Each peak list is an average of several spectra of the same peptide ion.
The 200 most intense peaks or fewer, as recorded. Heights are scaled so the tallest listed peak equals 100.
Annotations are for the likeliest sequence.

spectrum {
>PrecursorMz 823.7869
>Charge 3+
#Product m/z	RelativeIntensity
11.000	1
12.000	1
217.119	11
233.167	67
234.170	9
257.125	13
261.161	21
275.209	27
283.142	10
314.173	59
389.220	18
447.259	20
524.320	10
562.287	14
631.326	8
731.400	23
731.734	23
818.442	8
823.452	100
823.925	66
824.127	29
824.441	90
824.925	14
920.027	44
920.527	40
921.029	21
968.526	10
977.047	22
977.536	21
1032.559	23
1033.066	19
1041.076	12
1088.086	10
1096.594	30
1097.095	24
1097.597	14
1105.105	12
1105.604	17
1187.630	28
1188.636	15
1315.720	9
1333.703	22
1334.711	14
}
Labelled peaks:
y2 +KK: 275.209
y4 +GD: 447.259
y5 +N(deam): 562.287
y11: 1187.630
y12 +K: 1315.720
y17^2: 920.027
y18^2 +N: 977.047
y19^2 +Q: 1041.076
y20^2 +Q: 1105.105
b2 +FI: 261.161
b3 +Q: 389.220
b5 +QN: 631.326
y18-17^2: 968.526
y19-17^2: 1032.559
y20-17^2: 1096.594
a2: 233.167
int QQ: 257.125
int PGQ: 283.142
int PGQLK: 524.320
a2 13C: 234.170
y17^2 13C: 920.527
y17^2 13C2: 921.029
y18^2 13C: 977.536
y19-17^2 13C: 1033.066
y20-17^2 13C: 1097.095
y20-17^2 13C2: 1097.597
y20^2 13C: 1105.604
y11 13C: 1188.636
Best hit: FIQQNPGQLKKPLNSLTN(deam)GDKK
Assignment confidence: highly likely
Molecular formula: C109H181N31O34
Calculated monoisotopic mass: 2468.3387 Da
Backbone bonds with an ion: 9 of 21
Order not shown by the fragments: F1-I2, P6-K10, P12-T17, G19-D20

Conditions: Organism(s): Escherichia coli. Fragmentation method: HCD.